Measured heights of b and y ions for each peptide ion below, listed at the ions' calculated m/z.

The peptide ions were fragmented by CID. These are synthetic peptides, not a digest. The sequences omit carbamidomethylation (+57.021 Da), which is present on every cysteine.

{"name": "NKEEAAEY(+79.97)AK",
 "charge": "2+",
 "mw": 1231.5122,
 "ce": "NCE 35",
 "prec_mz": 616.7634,
 "productMz": [218.150,243.145,331.133,372.188,386.677,461.180,495.694,501.230,508.192,543.711,559.742,572.267,590.222,643.305,661.259,732.296,772.347,861.339,990.382,1015.377,1086.414],
 "RelativeIntensity": [5,32,2,43,5,66,2,33,3,5,56,51,54,20,90,100,34,79,99,17,30],
 "assignment": ["y2","b2","y5 2+","b3","b7 2+","y3","y8 2+","b4","b8 2+","b9 2+","y9 2+","b5","y4","b6","y5","y6","b7","y7","y8","b8","b9"]}

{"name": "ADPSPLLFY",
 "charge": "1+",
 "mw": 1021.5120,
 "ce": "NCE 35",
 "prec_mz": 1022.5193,
 "productMz": [581.293,652.370,694.377,836.455,841.445],
 "RelativeIntensity": [6,31,54,46,100],
 "assignment": ["b6","y5","b7","y7","b8"]}

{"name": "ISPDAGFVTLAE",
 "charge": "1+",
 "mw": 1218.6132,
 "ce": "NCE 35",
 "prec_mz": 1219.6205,
 "productMz": [532.298,679.366,688.330,736.388,787.398,807.425,888.446,1001.530,1019.504,1072.567,1106.536],
 "RelativeIntensity": [1,2,12,2,28,5,26,100,80,83,3],
 "assignment": ["y5","y6","b7","y7","b8","y8","b9","b10","y10","b11","y11"]}

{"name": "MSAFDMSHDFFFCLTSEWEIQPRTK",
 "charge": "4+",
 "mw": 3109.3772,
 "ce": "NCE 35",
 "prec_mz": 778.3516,
 "productMz": [501.314,529.293,549.943,552.212,585.223,598.966,629.373,637.330,647.989,658.757,687.854,697.012,732.292,735.354,742.457,744.396,770.285,810.051,824.412,853.731,871.500,892.074,897.946,941.096,964.776,971.480,988.765,993.786,1045.014,1057.579,1102.528,1169.439,1171.057,1184.971,1316.507],
 "RelativeIntensity": [2,1,2,1,1,3,4,2,3,3,6,1,3,2,3,8,1,4,13,8,1,14,13,30,80,7,2,100,2,2,4,2,1,1,2],
 "assignment": ["y4","y8 2+","y13 3+","b5","b10 2+","y14 3+","y5","y10 2+","y15 3+","b11 2+","y11 2+","y16 3+","b12 2+","y17 3+","y6","y12 2+","b7","y19 3+","y13 2+","y20 3+","y7","y21 3+","y14 2+","y22 3+","y23 3+","y15 2+","b24 3+","y24 3+","y16 2+","y8","y17 2+","b10","y18 2+","b19 2+","b11"]}

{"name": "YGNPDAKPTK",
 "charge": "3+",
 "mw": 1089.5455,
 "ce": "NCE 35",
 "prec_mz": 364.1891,
 "productMz": [147.113,221.092,248.160,272.676,330.190,335.135,345.213,378.716,422.203,432.188,435.738,464.248,472.727,473.308,544.345,547.215,618.252,756.425],
 "RelativeIntensity": [13,11,2,100,4,15,23,43,3,6,65,90,4,4,3,29,2,2],
 "assignment": ["y1","b2","y2","y5 2+","y6 2+","b3","y3","y7 2+","b8 2+","b4","y8 2+","y9 2+","b9 2+","y4","y5","b5","b6","y7"]}

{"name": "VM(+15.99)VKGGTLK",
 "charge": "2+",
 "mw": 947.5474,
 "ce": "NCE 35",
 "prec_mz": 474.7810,
 "productMz": [147.113,209.637,237.641,247.111,260.197,266.152,294.662,302.195,345.186,346.180,361.245,401.728,418.266,425.247,475.287,531.296,588.317,603.382,689.365,702.451,802.449,849.486],
 "RelativeIntensity": [12,4,1,24,17,3,6,5,6,5,58,13,100,13,1,3,19,3,9,7,20,2],
 "assignment": ["y1","y4 2+","b4 2+","b2","y2","b5 2+","b6 2+","y6 2+","b7 2+","b3","y3","b8 2+","y4","y8 2+","y5","b5","b6","y6","b7","y7","b8","y8"]}

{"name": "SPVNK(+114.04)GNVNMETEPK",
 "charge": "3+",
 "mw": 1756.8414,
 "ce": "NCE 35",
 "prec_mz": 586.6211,
 "productMz": [185.092,187.108,237.632,244.166,284.160,320.674,349.185,367.673,373.208,398.203,406.206,424.695,455.741,474.256,512.762,531.250,559.761,578.282,603.298,640.341,642.804,680.830,693.328,697.363,734.339,737.851,757.849,787.386,806.375,811.406,848.382,910.474,947.450,1024.517,1118.515],
 "RelativeIntensity": [7,1,1,45,30,2,3,8,10,23,9,21,46,54,28,12,24,49,73,20,84,22,4,15,94,43,59,36,8,18,100,16,14,4,4],
 "assignment": ["b2","y3 2+","y4 2+","y2","b3","b5 2+","b6 2+","y6 2+","y3","b4","b7 2+","y7 2+","b8 2+","y4","b9 2+","y9 2+","y10 2+","b10 2+","y5","b5","b11 2+","y11 2+","b12 2+","b6","y6","y12 2+","b13 2+","y13 2+","b14 2+","b7","y7","b8","y8","b9","y10"]}

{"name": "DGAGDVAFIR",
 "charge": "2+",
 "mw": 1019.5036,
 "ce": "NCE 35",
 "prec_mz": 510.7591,
 "productMz": [173.056,175.119,244.093,288.203,301.114,416.141,424.735,435.271,453.246,506.309,515.210,586.247,605.377,720.404,733.315,777.425,846.399,848.462],
 "RelativeIntensity": [16,17,31,26,13,33,17,58,4,24,20,29,55,28,16,100,16,8],
 "assignment": ["b2","y1","b3","y2","b4","b5","y8 2+","y3","y9 2+","y4","b6","b7","y5","y6","b8","y7","b9","y8"]}

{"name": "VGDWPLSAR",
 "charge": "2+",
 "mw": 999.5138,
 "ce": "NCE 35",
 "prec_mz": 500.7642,
 "productMz": [157.097,175.119,246.156,272.124,333.188,365.206,422.719,446.272,451.230,458.203,543.325,555.256,668.340,729.404,844.431,901.453],
 "RelativeIntensity": [2,1,2,12,7,6,4,6,1,33,100,3,3,14,9,7],
 "assignment": ["b2","y1","y2","b3","y3","y6 2+","y7 2+","y4","y8 2+","b4","y5","b5","b6","y6","y7","y8"]}

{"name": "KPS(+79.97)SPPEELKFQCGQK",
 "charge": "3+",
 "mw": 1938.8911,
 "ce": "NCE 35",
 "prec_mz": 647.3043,
 "productMz": [226.155,240.596,246.615,275.171,289.123,310.645,332.193,337.649,384.179,393.153,402.170,448.226,466.692,480.185,492.223,504.768,523.234,569.290,577.238,587.281,620.282,633.811,660.815,674.291,682.337,724.845,730.864,767.350,774.380,803.333,804.860,833.371,857.879,895.445,897.400,906.405,932.376,1008.530,1045.460,1137.572,1173.555,1363.667],
 "RelativeIntensity": [26,2,2,2,2,2,4,1,4,1,2,14,2,4,13,52,3,12,5,5,24,3,2,1,8,3,33,62,35,9,5,3,100,14,13,9,16,3,12,1,2,4],
 "assignment": ["b2","b4 2+","y4 2+","y2","b5 2+","y5 2+","y3","b6 2+","y6 2+","b3","b7 2+","y7 2+","b8 2+","b4","y4","y8 2+","b9 2+","y9 2+","b5","b10 2+","y5","y10 2+","b11 2+","b6","y11 2+","b12 2+","y12 2+","y6","y13 2+","b7","b13 2+","b14 2+","y14 2+","y7","b15 2+","y15 2+","b8","y8","b9","y9","b10","y11"]}

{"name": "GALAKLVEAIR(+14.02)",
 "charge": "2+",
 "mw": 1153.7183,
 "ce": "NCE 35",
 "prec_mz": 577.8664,
 "productMz": [189.135,242.150,277.687,301.187,302.219,313.187,327.221,357.729,373.256,391.742,421.777,427.261,441.282,457.295,483.803,502.298,513.837,549.356,554.366,601.367,653.434,714.451,782.477,842.546,853.514,913.583,966.598,1026.667],
 "RelativeIntensity": [17,18,3,2,10,23,2,2,17,2,19,4,13,19,4,51,27,39,37,63,16,100,10,40,9,14,13,2],
 "assignment": ["y1","b3","b6 2+","y5 2+","y2","b4","b7 2+","y6 2+","y3","b8 2+","y7 2+","b9 2+","b5","y8 2+","b10 2+","y4","y9 2+","y10 2+","b6","y5","b7","y6","b8","y7","b9","y8","b10","y9"]}

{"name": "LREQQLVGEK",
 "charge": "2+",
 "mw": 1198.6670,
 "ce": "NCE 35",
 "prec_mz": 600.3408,
 "productMz": [270.192,276.155,328.180,333.177,384.722,399.235,432.245,434.256,462.767,527.294,543.799,545.329,655.352,673.388,768.436,801.446,867.505,924.526,930.489,1053.569],
 "RelativeIntensity": [5,5,1,49,4,7,26,2,2,10,4,12,24,4,46,5,100,30,15,58],
 "assignment": ["b2","y2","b5 2+","y3","b6 2+","b3","y4","b7 2+","b8 2+","b4","y9 2+","y5","b5","y6","b6","y7","b7","b8","y8","b9"]}

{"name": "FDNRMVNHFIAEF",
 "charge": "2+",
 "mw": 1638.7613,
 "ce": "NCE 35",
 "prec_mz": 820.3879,
 "productMz": [366.166,377.146,479.250,507.732,533.247,581.267,626.318,637.809,664.287,673.327,689.340,737.848,746.854,763.356,877.398,1014.457,1161.526,1274.610,1345.647],
 "RelativeIntensity": [1,2,2,15,2,52,3,63,6,57,35,100,4,17,14,17,12,4,1],
 "assignment": ["y3","b3","y4","b8 2+","b4","b9 2+","y5","b10 2+","b5","b11 2+","y11 2+","b12 2+","y12 2+","b6","b7","b8","b9","b10","b11"]}

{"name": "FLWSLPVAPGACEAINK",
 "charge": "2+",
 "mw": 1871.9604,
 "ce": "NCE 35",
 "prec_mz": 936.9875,
 "productMz": [447.239,515.753,534.271,613.814,647.355,670.356,806.913,843.476,914.513,959.461,1030.499,1129.567,1226.620,1339.704,1426.736,1612.815],
 "RelativeIntensity": [1,3,2,2,14,1,7,3,8,27,14,1,100,3,2,1],
 "assignment": ["b3","y10 2+","b4","y12 2+","b5","y13 2+","y15 2+","b7","b8","y9","y10","y11","y12","y13","y14","y15"]}